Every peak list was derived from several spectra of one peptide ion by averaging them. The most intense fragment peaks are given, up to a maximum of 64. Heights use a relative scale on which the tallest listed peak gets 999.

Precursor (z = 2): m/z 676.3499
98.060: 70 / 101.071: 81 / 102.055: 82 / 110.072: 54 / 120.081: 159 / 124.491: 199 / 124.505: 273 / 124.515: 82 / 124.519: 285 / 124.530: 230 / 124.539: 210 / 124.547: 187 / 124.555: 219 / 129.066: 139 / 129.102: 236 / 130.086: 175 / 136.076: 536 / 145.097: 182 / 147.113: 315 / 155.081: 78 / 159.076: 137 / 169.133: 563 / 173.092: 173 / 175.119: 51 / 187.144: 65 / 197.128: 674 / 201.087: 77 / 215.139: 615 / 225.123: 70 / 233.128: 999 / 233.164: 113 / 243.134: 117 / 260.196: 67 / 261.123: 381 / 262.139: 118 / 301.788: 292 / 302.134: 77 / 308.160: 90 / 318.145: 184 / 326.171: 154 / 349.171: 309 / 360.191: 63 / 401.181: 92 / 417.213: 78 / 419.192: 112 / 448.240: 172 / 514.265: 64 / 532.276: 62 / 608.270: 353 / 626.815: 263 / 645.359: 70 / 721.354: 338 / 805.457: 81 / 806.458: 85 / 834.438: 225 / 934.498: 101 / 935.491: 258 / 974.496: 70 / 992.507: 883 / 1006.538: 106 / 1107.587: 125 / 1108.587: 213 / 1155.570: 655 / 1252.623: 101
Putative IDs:
1. VPYGTLLC(cam)VSDK - 99%
Chemical formula: C60H98N14O19S | Theoretical neutral mass: 1350.6853 Da | Matched intensity: 66% | Bonds covered: 11 of 11
Peaks accounted for: 147.113 y1, 262.139 y2, 349.171 y3, 448.240 y4, 608.270 y5, 721.354 y6, 834.438 y7, 935.491 y8, 992.507 y9, 1155.570 y10, 1252.623 y11, 626.815 y11++, 197.128 b2, 360.191 b3, 417.213 b4, 129.102 y1-H2O, 130.086 y1-NH3, 974.496 y9-H2O, 169.133 a2, 159.076 int GT, 187.144 int TL-CO, 215.139 int TL, 233.128 int PY-CO, 261.123 int PY, 302.134 int VSD, 318.145 int PYG, 419.192 int PYGT, 532.276 int PYGTL, 645.359 int PYGTLL, 136.076 Y immonium

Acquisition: The sample derives from Escherichia coli. Fragmentation used: HCD.